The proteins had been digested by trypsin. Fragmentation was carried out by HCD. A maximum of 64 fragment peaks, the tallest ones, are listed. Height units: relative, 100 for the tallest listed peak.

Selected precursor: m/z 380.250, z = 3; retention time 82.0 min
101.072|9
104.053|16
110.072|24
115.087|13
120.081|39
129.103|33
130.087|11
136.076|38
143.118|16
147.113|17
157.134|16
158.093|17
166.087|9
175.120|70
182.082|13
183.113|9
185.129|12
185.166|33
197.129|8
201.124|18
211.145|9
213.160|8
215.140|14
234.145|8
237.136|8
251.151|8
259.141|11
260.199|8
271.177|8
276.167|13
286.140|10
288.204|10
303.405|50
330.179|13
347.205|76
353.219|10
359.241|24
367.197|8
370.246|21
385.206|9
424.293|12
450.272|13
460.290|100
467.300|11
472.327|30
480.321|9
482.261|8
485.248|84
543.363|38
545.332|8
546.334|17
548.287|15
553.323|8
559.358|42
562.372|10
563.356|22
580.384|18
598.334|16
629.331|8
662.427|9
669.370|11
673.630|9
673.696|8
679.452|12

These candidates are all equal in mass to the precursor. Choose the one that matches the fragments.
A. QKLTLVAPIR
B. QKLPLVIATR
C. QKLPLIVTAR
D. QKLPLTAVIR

B; QKLPLVIATR. b and y ions that find a matching peak: 3 for A, 9 for B, 6 for C and 6 for D.

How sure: almost certain, 99%
What each peak is: 460.290 -> y4, 347.205 -> y3, 175.120 -> y1, 559.358 -> y5, 563.356 -> b5-NH3, 370.246 -> b3, 580.384 -> b5, 158.093 -> y1-NH3, 276.167 -> y2, 330.179 -> y3-NH3, 450.272 -> b4-NH3, 679.452 -> b6, 259.141 -> y2-NH3, 467.300 -> b4, 353.219 -> b3-NH3, 562.372 -> b5-H2O, 101.072 -> a1, 662.427 -> b6-NH3, 271.177 -> y5-H2O++